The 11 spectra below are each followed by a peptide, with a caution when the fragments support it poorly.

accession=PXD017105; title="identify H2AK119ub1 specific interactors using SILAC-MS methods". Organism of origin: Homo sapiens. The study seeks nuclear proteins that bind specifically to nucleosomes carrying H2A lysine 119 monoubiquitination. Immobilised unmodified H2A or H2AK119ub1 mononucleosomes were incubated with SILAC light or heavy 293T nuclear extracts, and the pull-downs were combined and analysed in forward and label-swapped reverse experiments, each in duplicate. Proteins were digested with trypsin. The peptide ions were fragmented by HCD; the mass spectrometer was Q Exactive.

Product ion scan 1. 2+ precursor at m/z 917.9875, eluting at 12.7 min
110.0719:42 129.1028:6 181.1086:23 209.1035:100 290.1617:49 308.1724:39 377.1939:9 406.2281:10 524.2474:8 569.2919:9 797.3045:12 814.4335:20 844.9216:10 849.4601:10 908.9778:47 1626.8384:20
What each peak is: [(406.2281, "y_4"), (569.2919, "y_5"), (849.4601, "y_16++"), (209.1035, "b_2"), (308.1724, "b_3"), (524.2474, "b_5"), (844.9216, "b_16++"), (129.1028, "y_1-H2O"), (290.1617, "b_3-H2O"), (377.1939, "b_4-H2O"), (181.1086, "a_2"), (908.9778, "p-H2O++"), (110.0719, "imm. H")]
First choice: HAVSEGTK[Carbamidomethyl]AVTKYTSAK, probability 15% / HAVSEGTKAVTK[Carbamidomethyl]YTSAK, probability 15% / another sequence or form, probability 70%
Same sequence; the site is what is uncertain.
Precursor neutral mass: 1833.960 Da

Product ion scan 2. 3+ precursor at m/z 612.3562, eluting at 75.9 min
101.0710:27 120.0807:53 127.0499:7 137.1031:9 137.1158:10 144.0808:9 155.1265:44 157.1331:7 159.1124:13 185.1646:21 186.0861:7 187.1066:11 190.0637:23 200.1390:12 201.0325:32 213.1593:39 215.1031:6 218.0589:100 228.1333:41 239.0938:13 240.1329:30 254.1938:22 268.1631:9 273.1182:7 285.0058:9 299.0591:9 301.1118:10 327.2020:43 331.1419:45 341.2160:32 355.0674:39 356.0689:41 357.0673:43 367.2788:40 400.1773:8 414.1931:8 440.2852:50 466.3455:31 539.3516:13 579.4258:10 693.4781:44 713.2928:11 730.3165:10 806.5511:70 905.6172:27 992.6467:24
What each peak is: [(155.1265, "y_1"), (254.1938, "y_2"), (367.2788, "y_3"), (466.3455, "y_4"), (579.4258, "y_5"), (693.4781, "y_6"), (806.5511, "y_7"), (905.6172, "y_8"), (992.6467, "y_9"), (218.0589, "b_2"), (331.1419, "b_3"), (730.3165, "b_7"), (137.1158, "y_1-H2O"), (713.2928, "b_7-NH3"), (190.0637, "a_2"), (159.1124, "internal SV-CO"), (185.1646, "internal IV-CO"), (186.0861, "internal AN"), (187.1066, "internal SV"), (200.1390, "internal NL-CO"), (213.1593, "internal IV"), (215.1031, "internal VD"), (228.1333, "internal NL"), (301.1118, "internal DAN"), (327.2020, "internal VLN"), (341.2160, "internal LNL"), (414.1931, "internal DANL"), (440.2852, "internal VLNL")]
First choice: GC[Carbamidomethyl]IVDANLSVLNLVIVK[Label:13C(6)15N(2)], probability 99%
Protein: Small ribosomal subunit protein eS6 (RPS6, P62753); Precursor neutral mass: 1834.047 Da

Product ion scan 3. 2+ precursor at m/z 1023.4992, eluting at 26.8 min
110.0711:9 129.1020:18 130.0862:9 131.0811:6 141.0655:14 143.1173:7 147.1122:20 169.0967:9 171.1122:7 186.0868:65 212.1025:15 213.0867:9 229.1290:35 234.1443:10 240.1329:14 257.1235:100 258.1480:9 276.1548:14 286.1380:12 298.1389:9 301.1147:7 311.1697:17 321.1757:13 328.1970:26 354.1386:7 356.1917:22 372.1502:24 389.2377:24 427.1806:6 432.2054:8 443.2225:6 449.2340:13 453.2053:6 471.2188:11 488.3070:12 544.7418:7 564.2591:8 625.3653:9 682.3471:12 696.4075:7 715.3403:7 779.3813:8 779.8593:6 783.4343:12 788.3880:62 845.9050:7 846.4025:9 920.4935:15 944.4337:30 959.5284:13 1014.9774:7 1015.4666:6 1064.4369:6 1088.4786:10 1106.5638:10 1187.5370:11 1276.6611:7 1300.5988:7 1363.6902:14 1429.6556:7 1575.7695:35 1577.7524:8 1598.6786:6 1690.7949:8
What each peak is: [(147.1122, "y_1"), (276.1548, "y_2"), (389.2377, "y_3"), (488.3070, "y_4"), (625.3653, "y_5"), (696.4075, "y_6"), (783.4343, "y_7"), (920.4935, "y_8"), (1106.5638, "y_9"), (1276.6611, "y_11"), (1363.6902, "y_12"), (682.3471, "y_12++"), (1575.7695, "y_14"), (788.3880, "y_14++"), (1690.7949, "y_15"), (845.9050, "y_15++"), (186.0868, "b_3"), (257.1235, "b_4"), (356.1917, "b_5"), (471.2188, "b_6"), (129.1020, "y_1-H2O"), (130.0862, "y_1-NH3"), (779.3813, "y_14-H2O++"), (453.2053, "b_6-H2O"), (229.1290, "a_4"), (328.1970, "a_5"), (443.2225, "a_6"), (1014.9774, "p-NH3++"), (143.1173, "internal AV-CO"), (171.1122, "internal AV"), (213.0867, "internal DP"), (286.1380, "internal AVD"), (427.1806, "internal VDPD"), (110.0711, "imm. H"), (846.4025, "y_15++ isotope")]
First choice: GGAAVDPDSGLE[Carbamidomethyl]HSAHVLEK, probability 75% / another sequence or form, probability 25%
Precursor neutral mass: 2044.984 Da

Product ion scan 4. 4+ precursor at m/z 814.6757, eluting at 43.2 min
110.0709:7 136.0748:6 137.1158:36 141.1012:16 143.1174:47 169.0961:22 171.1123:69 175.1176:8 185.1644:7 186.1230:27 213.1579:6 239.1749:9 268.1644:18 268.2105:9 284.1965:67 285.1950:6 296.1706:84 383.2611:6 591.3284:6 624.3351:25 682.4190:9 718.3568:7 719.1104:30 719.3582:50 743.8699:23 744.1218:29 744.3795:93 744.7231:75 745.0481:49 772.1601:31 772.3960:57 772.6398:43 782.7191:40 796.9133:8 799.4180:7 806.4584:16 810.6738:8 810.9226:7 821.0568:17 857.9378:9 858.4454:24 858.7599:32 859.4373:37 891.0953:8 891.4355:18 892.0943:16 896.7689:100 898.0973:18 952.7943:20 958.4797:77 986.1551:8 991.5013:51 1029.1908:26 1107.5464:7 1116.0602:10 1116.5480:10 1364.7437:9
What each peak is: [(175.1176, "y_1"), (591.3284, "y_4"), (296.1706, "y_4++"), (857.9378, "y_15++"), (624.3351, "y_16+++"), (1116.0602, "y_20++"), (744.3795, "y_20+++"), (782.7191, "y_21+++"), (821.0568, "y_22+++"), (858.7599, "y_23+++"), (896.7689, "y_24+++"), (958.4797, "y_25+++"), (991.5013, "y_26+++"), (743.8699, "y_26++++"), (1029.1908, "y_27+++"), (796.9133, "y_28++++"), (171.1123, "b_2"), (284.1965, "b_3"), (383.2611, "b_4"), (682.4190, "b_6"), (858.4454, "y_7-H2O"), (859.4373, "y_7-NH3"), (1107.5464, "y_20-NH3++"), (810.9226, "b_15-H2O++"), (143.1174, "a_2"), (185.1644, "internal VI-CO"), (213.1579, "internal VI"), (110.0709, "imm. H"), (136.0748, "imm. Y"), (744.1218, "y_26++++ isotope")]
First choice: AVIVK[Carbamidomethyl]NIDDGTSDRPYSHALVAGIDRYPR, probability 15% / AVIVKNID[Carbamidomethyl]DGTSDRPYSHALVAGIDRYPR, probability 5% / AVIVKNIDD[Carbamidomethyl]GTSDRPYSHALVAGIDRYPR, probability 5% / AVIVKNIDDGTSD[Carbamidomethyl]RPYSHALVAGIDRYPR, probability 5% / another sequence or form, probability 70%
Same sequence; the site is what is uncertain.
Precursor neutral mass: 3254.674 Da

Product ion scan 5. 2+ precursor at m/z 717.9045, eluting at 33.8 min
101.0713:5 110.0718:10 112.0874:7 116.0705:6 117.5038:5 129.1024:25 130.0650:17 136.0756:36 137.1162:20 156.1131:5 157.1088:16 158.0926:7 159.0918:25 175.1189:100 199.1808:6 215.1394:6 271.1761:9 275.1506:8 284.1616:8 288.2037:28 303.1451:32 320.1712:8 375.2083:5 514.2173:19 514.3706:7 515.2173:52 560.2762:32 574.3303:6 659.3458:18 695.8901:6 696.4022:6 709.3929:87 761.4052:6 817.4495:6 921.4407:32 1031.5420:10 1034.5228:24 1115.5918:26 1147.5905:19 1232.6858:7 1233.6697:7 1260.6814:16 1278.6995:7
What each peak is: [(175.1189, "y_1"), (288.2037, "y_2"), (514.3706, "y_4"), (1278.6995, "y_10"), (320.1712, "b_2"), (921.4407, "b_7"), (1034.5228, "b_8"), (1260.6814, "b_10"), (157.1088, "y_1-H2O"), (158.0926, "y_1-NH3"), (271.1761, "y_2-NH3"), (303.1451, "b_2-NH3"), (709.3929, "p-NH3++"), (101.0713, "imm. Q"), (112.0874, "imm. R-NH3"), (136.0756, "imm. Y")]
First choice: RYQK[Formyl]STELLIR, probability 75% / RYQKS[Formyl]TELLIR, probability 10% / another sequence or form, probability 15%
Same sequence; the site is what is uncertain.
Precursor neutral mass: 1433.794 Da

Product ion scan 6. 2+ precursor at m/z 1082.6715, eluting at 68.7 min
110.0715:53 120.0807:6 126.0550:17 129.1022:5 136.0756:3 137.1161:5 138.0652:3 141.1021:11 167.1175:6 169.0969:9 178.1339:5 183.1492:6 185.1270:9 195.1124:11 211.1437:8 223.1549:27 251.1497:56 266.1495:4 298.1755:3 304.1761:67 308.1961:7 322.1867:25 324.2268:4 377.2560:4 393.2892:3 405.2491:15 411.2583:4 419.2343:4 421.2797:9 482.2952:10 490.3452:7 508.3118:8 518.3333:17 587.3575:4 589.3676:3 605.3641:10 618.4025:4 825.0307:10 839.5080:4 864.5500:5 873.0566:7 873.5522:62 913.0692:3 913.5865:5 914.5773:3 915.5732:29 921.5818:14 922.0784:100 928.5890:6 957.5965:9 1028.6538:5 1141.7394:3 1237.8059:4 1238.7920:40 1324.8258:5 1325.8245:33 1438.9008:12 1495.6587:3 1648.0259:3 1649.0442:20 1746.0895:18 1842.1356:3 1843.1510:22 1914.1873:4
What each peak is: [(185.1270, "y_1"), (482.2952, "y_4"), (618.4025, "y_5"), (915.5732, "y_8"), (1028.6538, "y_9"), (1141.7394, "y_10"), (1238.7920, "y_11"), (1325.8245, "y_12"), (1438.9008, "y_13"), (1649.0442, "y_15"), (825.0307, "y_15++"), (1746.0895, "y_16"), (873.5522, "y_16++"), (1843.1510, "y_17"), (922.0784, "y_17++"), (1914.1873, "y_18"), (957.5965, "y_18++"), (251.1497, "b_2"), (322.1867, "b_3"), (839.5080, "b_8"), (167.1175, "y_1-H2O"), (864.5500, "y_16-H2O++"), (913.0692, "y_17-H2O++"), (304.1761, "b_3-H2O"), (223.1549, "a_2"), (141.1021, "internal AP-CO"), (169.0969, "internal AP"), (183.1492, "internal PL-CO"), (195.1124, "internal PP"), (211.1437, "internal PL"), (266.1495, "internal APP"), (298.1755, "internal LSP"), (308.1961, "internal PPL"), (324.2268, "internal PLL"), (405.2491, "internal PPPL"), (411.2583, "internal PLLS"), (421.2797, "internal PPLL"), (508.3118, "internal PPLLS"), (518.3333, "internal PPPLL"), (605.3641, "internal PPPLLS"), (110.0715, "imm. H")]
First choice: HLAPPPLLSPLLPSIK[Label:13C(6)15N(2)]PTVR[Label:13C(6)15N(4)], probability 99%
Protein: Mediator of DNA damage checkpoint protein 1 (MDC1, Q14676); Precursor neutral mass: 2163.328 Da

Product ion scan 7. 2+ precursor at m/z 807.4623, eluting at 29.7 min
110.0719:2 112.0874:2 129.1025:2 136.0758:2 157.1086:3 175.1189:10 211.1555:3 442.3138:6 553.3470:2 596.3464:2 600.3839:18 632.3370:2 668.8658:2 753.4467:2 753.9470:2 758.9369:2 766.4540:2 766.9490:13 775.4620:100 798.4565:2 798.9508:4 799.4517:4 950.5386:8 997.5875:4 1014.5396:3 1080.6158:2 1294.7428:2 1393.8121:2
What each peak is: [(175.1189, "y_1"), (600.3839, "y_5"), (997.5875, "y_8"), (1014.5396, "b_8"), (157.1086, "y_1-H2O"), (1080.6158, "y_9-CH4SO"), (1294.7428, "y_11-CH4SO"), (1393.8121, "y_12-CH4SO"), (553.3470, "b_5-CH4SO"), (950.5386, "b_8-CH4SO"), (775.4620, "p-CH4SO++"), (798.4565, "p-H2O++"), (798.9508, "p-NH3++"), (112.0874, "imm. R-NH3"), (799.4517, "p-NH3++ isotope")]
First choice: RVTIM[Oxidation]PKD[Carbamidomethyl]IQLAR, probability 25% / RVTIM[Oxidation]PK[Carbamidomethyl]DIQLAR, probability 15% / another sequence or form, probability 60%
Same sequence; the site is what is uncertain.
Precursor neutral mass: 1612.910 Da

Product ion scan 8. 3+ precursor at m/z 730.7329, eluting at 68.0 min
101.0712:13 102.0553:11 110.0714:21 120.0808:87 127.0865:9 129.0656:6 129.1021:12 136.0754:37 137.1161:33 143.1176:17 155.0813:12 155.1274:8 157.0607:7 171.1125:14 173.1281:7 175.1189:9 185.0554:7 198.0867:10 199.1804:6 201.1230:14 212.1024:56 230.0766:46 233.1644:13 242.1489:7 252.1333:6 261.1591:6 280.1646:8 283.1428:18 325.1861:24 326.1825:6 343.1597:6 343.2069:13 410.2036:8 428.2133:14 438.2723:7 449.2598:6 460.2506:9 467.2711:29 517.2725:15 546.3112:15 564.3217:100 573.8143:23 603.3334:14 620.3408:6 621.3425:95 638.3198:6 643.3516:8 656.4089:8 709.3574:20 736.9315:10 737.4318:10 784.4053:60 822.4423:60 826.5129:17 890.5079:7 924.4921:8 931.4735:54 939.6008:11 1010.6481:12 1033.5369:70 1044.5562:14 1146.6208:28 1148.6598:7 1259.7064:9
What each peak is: [(155.1274, "y_1"), (467.2711, "y_5"), (564.3217, "y_6"), (621.3425, "y_7"), (784.4053, "y_8"), (931.4735, "y_9"), (1044.5562, "y_10"), (709.3574, "b_7"), (822.4423, "b_8"), (460.2506, "b_9++"), (1033.5369, "b_10"), (517.2725, "b_10++"), (1146.6208, "b_11"), (573.8143, "b_11++"), (1259.7064, "b_12"), (137.1161, "y_1-H2O"), (449.2598, "y_5-H2O"), (546.3112, "y_6-H2O"), (603.3334, "y_7-H2O"), (101.0712, "internal GA-CO"), (127.0865, "internal GP-CO"), (129.0656, "internal GA"), (155.0813, "internal GP"), (173.1281, "internal SL-CO"), (201.1230, "internal SL"), (212.1024, "internal PN"), (233.1644, "internal LF-CO"), (252.1333, "internal GPP"), (261.1591, "internal LF"), (325.1861, "internal LPN"), (410.2036, "internal PPGTG"), (438.2723, "internal LPNL"), (102.0553, "imm. E"), (120.0808, "imm. F"), (136.0754, "imm. Y")]
First choice: K[Label:13C(6)15N(2)]SLEGADLPNLLFYGPPGTGK[Label:13C(6)15N(2)], probability 99%
Protein: Replication factor C subunit 4 (RFC4, P35249); Precursor neutral mass: 2189.177 Da

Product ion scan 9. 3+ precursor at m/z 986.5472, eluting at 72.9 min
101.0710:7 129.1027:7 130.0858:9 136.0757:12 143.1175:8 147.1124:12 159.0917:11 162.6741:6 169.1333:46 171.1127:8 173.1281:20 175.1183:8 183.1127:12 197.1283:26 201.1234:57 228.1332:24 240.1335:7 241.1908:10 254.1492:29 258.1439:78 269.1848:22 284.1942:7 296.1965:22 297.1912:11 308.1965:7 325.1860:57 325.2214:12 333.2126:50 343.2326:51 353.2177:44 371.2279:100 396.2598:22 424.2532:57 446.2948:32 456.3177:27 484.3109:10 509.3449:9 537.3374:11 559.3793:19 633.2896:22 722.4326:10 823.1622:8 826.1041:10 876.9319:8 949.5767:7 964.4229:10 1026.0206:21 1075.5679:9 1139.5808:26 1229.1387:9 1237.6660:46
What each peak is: [(147.1124, "y_1"), (333.2126, "y_3"), (446.2948, "y_4"), (559.3793, "y_5"), (722.4326, "y_6"), (949.5767, "y_8"), (1026.0206, "y_18++"), (1075.5679, "y_19++"), (1139.5808, "y_21++"), (1237.6660, "y_23++"), (201.1234, "b_2"), (371.2279, "b_4"), (484.3109, "b_5"), (129.1027, "y_1-H2O"), (130.0858, "y_1-NH3"), (1229.1387, "y_23-NH3++"), (183.1127, "b_2-H2O"), (296.1965, "b_3-H2O"), (353.2177, "b_4-H2O"), (173.1281, "a_2"), (343.2326, "a_4"), (456.3177, "a_5"), (143.1175, "internal LG-CO"), (169.1333, "internal PV-CO"), (171.1127, "internal LG"), (197.1283, "internal PV"), (228.1332, "internal IN"), (240.1335, "internal SLG-H2O"), (254.1492, "internal PVG"), (258.1439, "internal SLG"), (284.1942, "internal LGL"), (325.1860, "internal PVGA"), (424.2532, "internal PVGAV"), (537.3374, "internal PVGAVI"), (136.0757, "imm. Y")]
First choice: ISLGLPVGAVINC[Carbamidomethyl]AD[Carbamidomethyl]NTGAKNLYIISVK, probability 20% / ISLGLPVGAVINC[Carbamidomethyl]ADNTGAK[Carbamidomethyl]NLYIISVK, probability 15% / another sequence or form, probability 65%
Same sequence; the site is what is uncertain.
Precursor neutral mass: 2956.620 Da

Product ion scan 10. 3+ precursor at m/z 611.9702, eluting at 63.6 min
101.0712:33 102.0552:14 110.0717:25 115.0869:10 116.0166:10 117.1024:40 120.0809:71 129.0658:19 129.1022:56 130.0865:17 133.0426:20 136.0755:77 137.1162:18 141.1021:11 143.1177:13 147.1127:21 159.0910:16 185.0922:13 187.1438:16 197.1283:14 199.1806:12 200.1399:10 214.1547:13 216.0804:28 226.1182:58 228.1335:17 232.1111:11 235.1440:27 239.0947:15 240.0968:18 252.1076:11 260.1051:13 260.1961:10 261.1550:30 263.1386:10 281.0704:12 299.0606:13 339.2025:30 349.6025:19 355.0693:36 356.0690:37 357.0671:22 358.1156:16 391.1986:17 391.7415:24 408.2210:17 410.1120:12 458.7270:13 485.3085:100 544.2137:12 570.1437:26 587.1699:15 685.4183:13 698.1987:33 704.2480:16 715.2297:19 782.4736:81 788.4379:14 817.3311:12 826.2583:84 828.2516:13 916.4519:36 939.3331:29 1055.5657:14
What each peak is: [(147.1127, "y_1"), (260.1961, "y_2"), (485.3085, "y_4"), (685.4183, "y_6"), (782.4736, "y_7"), (391.7415, "y_7++"), (281.0704, "b_2"), (410.1120, "b_3"), (570.1437, "b_4"), (698.1987, "b_5"), (349.6025, "b_5++"), (826.2583, "b_6"), (939.3331, "b_7"), (129.1022, "y_1-H2O"), (130.0865, "y_1-NH3"), (116.0166, "a_1"), (339.2025, "internal IPQ"), (101.0712, "imm. Q"), (102.0552, "imm. E"), (110.0717, "imm. H"), (133.0426, "imm. C(cam)")]
First choice: C[Pyro-carbamidomethyl]HEC[Carbamidomethyl]QQLLPSIPQLK, probability 75% / another sequence or form, probability 25%
Precursor neutral mass: 1832.889 Da

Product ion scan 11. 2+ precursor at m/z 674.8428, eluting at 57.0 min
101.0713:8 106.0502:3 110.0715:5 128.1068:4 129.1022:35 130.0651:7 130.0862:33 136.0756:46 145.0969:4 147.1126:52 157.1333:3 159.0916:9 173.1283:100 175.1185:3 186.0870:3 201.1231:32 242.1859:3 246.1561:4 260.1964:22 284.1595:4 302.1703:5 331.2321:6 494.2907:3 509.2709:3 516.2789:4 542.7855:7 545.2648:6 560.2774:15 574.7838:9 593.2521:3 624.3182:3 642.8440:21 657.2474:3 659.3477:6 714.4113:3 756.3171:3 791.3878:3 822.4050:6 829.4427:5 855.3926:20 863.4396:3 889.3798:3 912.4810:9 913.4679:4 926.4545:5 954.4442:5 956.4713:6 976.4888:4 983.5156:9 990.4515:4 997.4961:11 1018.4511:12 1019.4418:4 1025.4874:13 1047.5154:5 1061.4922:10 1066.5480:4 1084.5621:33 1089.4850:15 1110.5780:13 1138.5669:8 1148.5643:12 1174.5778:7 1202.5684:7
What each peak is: [(147.1126, "y_1"), (260.1964, "y_2"), (331.2321, "y_3"), (494.2907, "y_4"), (829.4427, "y_7"), (976.4888, "y_8"), (1047.5154, "y_9"), (1148.5643, "y_10"), (574.7838, "y_10++"), (624.3182, "y_11++"), (201.1231, "b_2"), (302.1703, "b_3"), (657.2474, "b_6"), (756.3171, "b_7"), (855.3926, "b_8"), (1018.4511, "b_9"), (1089.4850, "b_10"), (1202.5684, "b_11"), (129.1022, "y_1-H2O"), (130.0862, "y_1-NH3"), (242.1859, "y_2-H2O"), (912.4810, "y_8-CH4SO"), (983.5156, "y_9-CH4SO"), (1084.5621, "y_10-CH4SO"), (542.7855, "y_10-CH4SO++"), (284.1595, "b_3-H2O"), (593.2521, "b_6-CH4SO"), (791.3878, "b_8-CH4SO"), (1025.4874, "b_10-CH4SO"), (1138.5669, "b_11-CH4SO"), (173.1283, "a_2"), (990.4515, "a_9"), (1061.4922, "a_10"), (1174.5778, "a_11"), (642.8440, "p-CH4SO++"), (136.0756, "imm. Y")]
First choice: TVTAM[Oxidation]DVVYALK and a sodium ion in place of a proton (+21.982 Da), position not fixed by the fragments, probability 90%
Protein: Histone H4 (H4C1, P62805); Precursor neutral mass: 1347.671 Da